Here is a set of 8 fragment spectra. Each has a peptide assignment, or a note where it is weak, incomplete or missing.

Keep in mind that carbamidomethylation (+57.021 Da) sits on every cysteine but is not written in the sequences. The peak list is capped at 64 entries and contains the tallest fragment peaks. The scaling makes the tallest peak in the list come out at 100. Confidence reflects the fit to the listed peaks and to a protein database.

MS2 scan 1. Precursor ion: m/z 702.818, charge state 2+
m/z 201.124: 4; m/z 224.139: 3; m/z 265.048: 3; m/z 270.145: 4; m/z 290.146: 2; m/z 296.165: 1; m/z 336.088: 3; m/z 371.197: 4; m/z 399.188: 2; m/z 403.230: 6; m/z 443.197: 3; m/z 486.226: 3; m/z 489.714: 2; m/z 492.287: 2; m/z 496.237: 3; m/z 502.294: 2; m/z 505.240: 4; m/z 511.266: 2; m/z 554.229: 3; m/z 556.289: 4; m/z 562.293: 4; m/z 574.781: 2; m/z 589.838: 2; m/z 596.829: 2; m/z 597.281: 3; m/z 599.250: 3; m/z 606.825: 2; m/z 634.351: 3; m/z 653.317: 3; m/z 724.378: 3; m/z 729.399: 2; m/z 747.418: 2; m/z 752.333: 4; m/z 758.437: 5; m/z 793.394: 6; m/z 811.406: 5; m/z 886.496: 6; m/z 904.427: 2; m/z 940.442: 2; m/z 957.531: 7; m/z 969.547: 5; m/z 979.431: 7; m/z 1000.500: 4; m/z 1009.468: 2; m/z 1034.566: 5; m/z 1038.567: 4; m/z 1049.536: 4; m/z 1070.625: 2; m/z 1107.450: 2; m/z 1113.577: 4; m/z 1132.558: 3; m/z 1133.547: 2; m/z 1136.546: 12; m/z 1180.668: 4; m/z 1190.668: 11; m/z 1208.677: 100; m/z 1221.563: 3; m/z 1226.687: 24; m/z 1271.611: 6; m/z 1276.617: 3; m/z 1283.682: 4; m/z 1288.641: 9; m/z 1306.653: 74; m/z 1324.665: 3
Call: IGS[Phospho]ERS[Phospho]LVLDR
Estimated probability: 90%
Modifications: phosphorylation on S3 and phosphorylation on S6; Molecular formula: C52H95N17O24P2; Bonds covered: 3 of 10; Organism: Homo sapiens; Neutral mass: 1403.621 Da
Peak labels: 290.146 -> y2+ | 403.230 -> y3+ | 502.294 -> y4+ | 597.281 -> y10-H3PO4++ | 904.427 -> b8-H3PO4+ | 969.547 -> y8-H3PO4+ | 1132.558 -> b10-H3PO4+ | 1136.546 -> y9-H3PO4+

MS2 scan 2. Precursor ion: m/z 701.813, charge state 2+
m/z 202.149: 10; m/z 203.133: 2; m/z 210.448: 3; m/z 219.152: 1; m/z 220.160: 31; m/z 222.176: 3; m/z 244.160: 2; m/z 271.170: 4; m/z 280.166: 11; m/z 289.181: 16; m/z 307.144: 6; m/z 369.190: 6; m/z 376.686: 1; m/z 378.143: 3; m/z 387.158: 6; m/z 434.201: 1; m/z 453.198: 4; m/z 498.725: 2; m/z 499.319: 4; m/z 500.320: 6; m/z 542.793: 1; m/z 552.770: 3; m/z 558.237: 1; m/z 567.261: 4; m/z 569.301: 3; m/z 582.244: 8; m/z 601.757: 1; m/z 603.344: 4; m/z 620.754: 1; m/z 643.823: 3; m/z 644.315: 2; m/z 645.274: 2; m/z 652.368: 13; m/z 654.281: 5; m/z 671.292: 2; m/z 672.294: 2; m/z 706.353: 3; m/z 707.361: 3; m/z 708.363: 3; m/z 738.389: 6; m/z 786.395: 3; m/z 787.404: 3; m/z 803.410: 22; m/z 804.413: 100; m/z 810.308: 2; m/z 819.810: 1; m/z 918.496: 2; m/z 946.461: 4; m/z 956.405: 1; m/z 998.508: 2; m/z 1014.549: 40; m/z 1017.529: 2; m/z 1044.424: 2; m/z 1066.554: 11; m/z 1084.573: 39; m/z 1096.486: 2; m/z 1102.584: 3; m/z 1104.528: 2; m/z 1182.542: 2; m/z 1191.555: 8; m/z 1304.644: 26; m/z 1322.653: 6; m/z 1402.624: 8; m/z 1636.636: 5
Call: LSSAGPRS[Phospho]PYCK
Estimated probability: 90%
Modifications: phosphorylation on S8; Molecular formula: C56H92N17O21PS; Bonds covered: 5 of 11; Organism: Homo sapiens; Neutral mass: 1401.611 Da
Peak labels: 307.144 -> y2+ | 552.770 -> y10-H3PO4++ | 558.237 -> y9++ | 567.261 -> y4+ | 601.757 -> y10++ | 645.274 -> y11++ | 738.389 -> b8-H3PO4+ | 946.461 -> y8-H3PO4+ | 998.508 -> b10-H3PO4+ | 1096.486 -> b10+ | 1104.528 -> y10-H3PO4+ | 1191.555 -> y11-H3PO4+ | 1402.624 -> p+

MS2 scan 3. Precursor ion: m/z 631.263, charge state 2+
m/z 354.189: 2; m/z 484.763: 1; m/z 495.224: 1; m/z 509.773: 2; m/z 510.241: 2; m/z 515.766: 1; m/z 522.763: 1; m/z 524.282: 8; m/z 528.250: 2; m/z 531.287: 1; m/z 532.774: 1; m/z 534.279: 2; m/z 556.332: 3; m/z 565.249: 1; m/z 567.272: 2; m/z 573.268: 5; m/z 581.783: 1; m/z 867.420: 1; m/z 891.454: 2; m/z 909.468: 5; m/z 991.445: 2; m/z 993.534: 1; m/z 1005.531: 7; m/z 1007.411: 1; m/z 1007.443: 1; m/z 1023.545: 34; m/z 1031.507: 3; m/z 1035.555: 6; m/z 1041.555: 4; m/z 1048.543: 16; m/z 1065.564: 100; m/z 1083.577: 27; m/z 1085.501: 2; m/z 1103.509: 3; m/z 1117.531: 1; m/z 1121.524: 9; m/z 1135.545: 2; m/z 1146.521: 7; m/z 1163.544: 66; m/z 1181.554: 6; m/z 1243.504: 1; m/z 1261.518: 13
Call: RGAS[Phospho]SS[Phospho]PQRR
Estimated probability: 45%
Alternative assignments: RGASS[Phospho]S[Phospho]PQRR [25%]; RGAS[Phospho]S[Phospho]SPQRR [20%]
These differ only in where the modification sits.
Organism: Homo sapiens; Neutral mass: 1260.511 Da
Peak labels for the leading candidate: 354.189 -> b4-H3PO4+ | 495.224 -> b9-H3PO4++ | 556.332 -> y4+ | 1007.443 -> y9-H3PO4+ | 1261.518 -> p+

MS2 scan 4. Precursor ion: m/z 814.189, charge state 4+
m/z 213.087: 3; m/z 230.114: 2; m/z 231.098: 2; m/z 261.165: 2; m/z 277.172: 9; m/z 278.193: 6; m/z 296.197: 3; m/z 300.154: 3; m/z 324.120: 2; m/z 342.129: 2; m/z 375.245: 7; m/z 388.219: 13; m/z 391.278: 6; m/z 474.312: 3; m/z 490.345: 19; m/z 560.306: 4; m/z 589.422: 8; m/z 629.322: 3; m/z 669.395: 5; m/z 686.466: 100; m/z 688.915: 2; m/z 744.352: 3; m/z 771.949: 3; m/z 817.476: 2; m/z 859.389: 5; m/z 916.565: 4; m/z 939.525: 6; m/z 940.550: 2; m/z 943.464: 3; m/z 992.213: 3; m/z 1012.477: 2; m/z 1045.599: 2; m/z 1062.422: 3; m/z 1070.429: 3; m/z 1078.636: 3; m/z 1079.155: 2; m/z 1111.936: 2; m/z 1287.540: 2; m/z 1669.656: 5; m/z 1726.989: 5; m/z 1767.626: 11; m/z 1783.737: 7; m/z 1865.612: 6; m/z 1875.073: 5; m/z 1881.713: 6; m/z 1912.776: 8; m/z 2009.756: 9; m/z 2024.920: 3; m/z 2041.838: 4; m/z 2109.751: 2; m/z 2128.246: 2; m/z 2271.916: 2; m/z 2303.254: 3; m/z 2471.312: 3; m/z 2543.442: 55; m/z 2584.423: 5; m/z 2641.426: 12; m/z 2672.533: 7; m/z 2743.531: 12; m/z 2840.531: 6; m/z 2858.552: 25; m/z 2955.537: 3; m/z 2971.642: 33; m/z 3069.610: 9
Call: AILDAEPGPRPALQPSPS[Phospho]IRLPLDAPLPGSK
Estimated probability: 50%
Alternative assignments: AILDAEPGPRPALQPS[Phospho]PSIRLPLDAPLPGSK [40%]
These differ only in where the modification sits.
Organism: Homo sapiens; Neutral mass: 3252.727 Da
Peak labels for the leading candidate: 300.154 -> int LDA | 388.219 -> y4+ | 669.395 -> y7+ | 688.915 -> y13++ | 771.949 -> y15-H3PO4++ | 1726.989 -> y17-H3PO4+ | 2543.442 -> y25-H3PO4+ | 2641.426 -> y25+ | 2743.531 -> y27-H3PO4+ | 2858.552 -> y28-H3PO4+ | 2971.642 -> y29-H3PO4+ | 3069.610 -> y29+

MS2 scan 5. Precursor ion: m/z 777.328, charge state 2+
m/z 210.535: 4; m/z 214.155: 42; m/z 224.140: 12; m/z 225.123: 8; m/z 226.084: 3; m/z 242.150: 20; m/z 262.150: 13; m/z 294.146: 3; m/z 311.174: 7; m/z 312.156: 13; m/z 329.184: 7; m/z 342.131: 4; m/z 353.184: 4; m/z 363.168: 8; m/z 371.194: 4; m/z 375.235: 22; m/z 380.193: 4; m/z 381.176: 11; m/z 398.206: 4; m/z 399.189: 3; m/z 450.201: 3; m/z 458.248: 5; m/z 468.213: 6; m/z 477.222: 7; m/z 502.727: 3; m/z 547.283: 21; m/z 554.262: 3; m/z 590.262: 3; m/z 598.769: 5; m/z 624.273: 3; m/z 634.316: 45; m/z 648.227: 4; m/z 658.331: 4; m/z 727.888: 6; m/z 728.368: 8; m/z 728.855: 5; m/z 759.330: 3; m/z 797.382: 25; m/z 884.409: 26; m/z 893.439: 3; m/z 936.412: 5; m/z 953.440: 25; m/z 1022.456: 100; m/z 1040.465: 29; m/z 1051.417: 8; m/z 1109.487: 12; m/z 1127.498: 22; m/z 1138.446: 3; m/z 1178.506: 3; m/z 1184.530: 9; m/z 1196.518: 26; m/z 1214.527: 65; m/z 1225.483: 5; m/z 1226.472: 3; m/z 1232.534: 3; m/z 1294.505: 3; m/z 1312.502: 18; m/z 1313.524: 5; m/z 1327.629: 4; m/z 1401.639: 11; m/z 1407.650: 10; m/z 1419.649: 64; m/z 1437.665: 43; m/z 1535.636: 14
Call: QLSSSS[Phospho]SYSGDISR
Estimated probability: 98%
Modifications: phosphorylation on S6; Molecular formula: C59H97N18O29P; Bonds covered: 10 of 13; Organism: Homo sapiens; Neutral mass: 1552.641 Da
Peak labels: 214.155 -> a2+ | 224.140 -> b2-H2O+ | 225.123 -> b2-NH3+ | 242.150 -> b2+ | 262.150 -> y2+ | 311.174 -> b3-H2O+ | 312.156 -> b3-NH3+ | 329.184 -> b3+ | 375.235 -> y3+ | 398.206 -> b4-H2O+ | 399.189 -> y7++ | 477.222 -> y9-H3PO4++ | 547.283 -> y5+ | 634.316 -> y6+ | 797.382 -> y7+ | 884.409 -> y8+ | 953.440 -> y9-H3PO4+ | 1040.465 -> y10-H3PO4+ | 1051.417 -> y9+ | 1127.498 -> y11-H3PO4+ | 1138.446 -> y10+ | 1214.527 -> y12-H3PO4+ | 1225.483 -> y11+ | 1294.505 -> y12-H2O+ | 1312.502 -> y12+ | 1327.629 -> y13-H3PO4+

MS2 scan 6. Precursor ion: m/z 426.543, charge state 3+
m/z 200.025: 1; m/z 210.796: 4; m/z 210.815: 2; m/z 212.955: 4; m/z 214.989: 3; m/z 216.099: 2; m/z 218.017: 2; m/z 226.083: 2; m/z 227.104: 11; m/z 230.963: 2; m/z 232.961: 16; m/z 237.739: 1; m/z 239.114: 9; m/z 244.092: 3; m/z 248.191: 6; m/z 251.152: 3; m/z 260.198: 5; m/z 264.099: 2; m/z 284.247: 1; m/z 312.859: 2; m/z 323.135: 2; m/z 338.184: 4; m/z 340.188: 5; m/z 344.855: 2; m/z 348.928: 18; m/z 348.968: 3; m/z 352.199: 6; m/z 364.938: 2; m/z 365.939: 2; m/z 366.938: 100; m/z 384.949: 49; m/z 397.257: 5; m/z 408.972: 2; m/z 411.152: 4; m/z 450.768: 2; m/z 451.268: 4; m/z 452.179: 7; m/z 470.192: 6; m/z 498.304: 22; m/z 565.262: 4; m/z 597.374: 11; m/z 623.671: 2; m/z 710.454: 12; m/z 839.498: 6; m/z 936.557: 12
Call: SSS[Phospho]PELVTHLK
Estimated probability: 35%
Alternative assignments: SS[Phospho]SPELVTHLK [35%]; S[Phospho]SSPELVTHLK [30%]
These differ only in where the modification sits.
Organism: Homo sapiens; Neutral mass: 1276.607 Da
Peak labels for the leading candidate: 244.092 -> b3-H3PO4+ | 260.198 -> y2+ | 338.184 -> int VTH | 340.188 -> int PEL | 352.199 -> int THL | 397.257 -> y3+ | 451.268 -> int LVTH | 470.192 -> b5-H3PO4+ | 498.304 -> y4+ | 597.374 -> y5+ | 710.454 -> y6+ | 839.498 -> y7+ | 936.557 -> y8+

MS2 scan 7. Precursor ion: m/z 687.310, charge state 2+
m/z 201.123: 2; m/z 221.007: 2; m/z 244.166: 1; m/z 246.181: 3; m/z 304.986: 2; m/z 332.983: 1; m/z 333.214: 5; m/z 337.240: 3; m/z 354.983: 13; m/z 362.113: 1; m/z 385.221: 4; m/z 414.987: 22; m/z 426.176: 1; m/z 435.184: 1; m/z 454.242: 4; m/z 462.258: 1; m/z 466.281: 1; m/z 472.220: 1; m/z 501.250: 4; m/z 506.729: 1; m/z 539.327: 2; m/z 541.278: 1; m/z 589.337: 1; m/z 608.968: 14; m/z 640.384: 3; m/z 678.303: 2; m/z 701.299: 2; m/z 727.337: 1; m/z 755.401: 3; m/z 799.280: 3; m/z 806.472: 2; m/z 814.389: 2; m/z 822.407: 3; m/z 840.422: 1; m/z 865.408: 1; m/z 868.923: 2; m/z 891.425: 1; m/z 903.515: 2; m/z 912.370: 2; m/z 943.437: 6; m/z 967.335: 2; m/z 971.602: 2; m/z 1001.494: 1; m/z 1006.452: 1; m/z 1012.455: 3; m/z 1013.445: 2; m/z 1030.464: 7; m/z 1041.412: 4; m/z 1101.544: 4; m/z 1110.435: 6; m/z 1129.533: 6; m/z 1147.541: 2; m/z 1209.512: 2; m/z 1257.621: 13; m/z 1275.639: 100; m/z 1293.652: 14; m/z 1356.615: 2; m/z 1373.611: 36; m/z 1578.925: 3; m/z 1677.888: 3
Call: RLDS[Phospho]SCLESVK
Estimated probability: 98%
Modifications: phosphorylation on S4; Molecular formula: C52H93N16O23PS; Bonds covered: 6 of 10; Organism: Homo sapiens; Neutral mass: 1372.605 Da
Peak labels: 246.181 -> y2+ | 333.214 -> y3+ | 385.221 -> b3+ | 454.242 -> b4-H3PO4+ | 462.258 -> y4+ | 472.220 -> b8-H3PO4++ | 541.278 -> b5-H3PO4+ | 678.303 -> p-H2O++ | 701.299 -> b6-H3PO4+ | 799.280 -> b6+ | 814.389 -> b7-H3PO4+ | 822.407 -> y7+ | 891.425 -> y8-H3PO4+ | 912.370 -> b7+ | 943.437 -> b8-H3PO4+ | 1006.452 -> y9-H3PO4+ | 1030.464 -> b9-H3PO4+ | 1041.412 -> b8+ | 1110.435 -> b9-H2O+ | 1129.533 -> b10-H3PO4+ | 1209.512 -> b10-H2O+ | 1373.611 -> p+

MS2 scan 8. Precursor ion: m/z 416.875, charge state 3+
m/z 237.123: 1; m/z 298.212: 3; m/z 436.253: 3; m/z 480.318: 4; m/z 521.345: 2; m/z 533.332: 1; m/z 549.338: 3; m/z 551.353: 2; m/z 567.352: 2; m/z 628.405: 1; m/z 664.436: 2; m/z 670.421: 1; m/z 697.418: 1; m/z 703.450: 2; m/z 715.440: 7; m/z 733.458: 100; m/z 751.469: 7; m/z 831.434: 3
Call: HQASIS[Phospho]ELKR
Estimated probability: 30%
Alternative assignments: HQAS[Phospho]ISELKR [30%]
These differ only in where the modification sits.
Neutral mass: 1247.603 Da
Peak labels for the leading candidate: nothing assigned

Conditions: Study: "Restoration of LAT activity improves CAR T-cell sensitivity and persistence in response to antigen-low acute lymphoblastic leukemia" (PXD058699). The sample was sourced from Homo sapiens. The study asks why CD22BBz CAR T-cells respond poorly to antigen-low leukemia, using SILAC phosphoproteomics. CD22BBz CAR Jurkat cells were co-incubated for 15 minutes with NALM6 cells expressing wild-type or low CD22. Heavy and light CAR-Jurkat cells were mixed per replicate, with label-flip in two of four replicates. The peptides result from digestion with trypsin. MS instrument: Q Exactive HF-X. These are deconvoluted peaks, so an ion of higher charge, the precursor included, can appear at its 1+ m/z.